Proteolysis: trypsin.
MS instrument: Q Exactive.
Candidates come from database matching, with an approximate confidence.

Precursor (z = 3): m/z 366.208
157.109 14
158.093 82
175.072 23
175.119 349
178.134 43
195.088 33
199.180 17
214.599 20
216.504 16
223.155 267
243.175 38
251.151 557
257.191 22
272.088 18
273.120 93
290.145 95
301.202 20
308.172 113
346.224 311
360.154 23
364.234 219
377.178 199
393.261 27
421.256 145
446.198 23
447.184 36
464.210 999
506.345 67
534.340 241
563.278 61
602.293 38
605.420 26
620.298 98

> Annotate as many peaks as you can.
464.210 y(4), 251.151 b(2), 175.119 y(1), 346.224 b(3)-H2O, 223.155 a(2), 534.340 b(5), 364.234 b(3), 377.178 y(3), 620.298 y(6), 290.145 y(2), 273.120 y(2)-NH3, 158.093 y(1)-NH3, 506.345 a(5), 563.278 y(5), 602.293 y(6)-H2O, 447.184 y(4)-NH3, 360.154 y(3)-NH3, 175.072 int SS, 446.198 y(4)-H2O, 157.109 y(1)-H2O

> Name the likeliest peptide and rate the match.
HLIIGVSSDR (prob. 99%)

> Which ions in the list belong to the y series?
y1, y2, y3, y4, y5 and y6.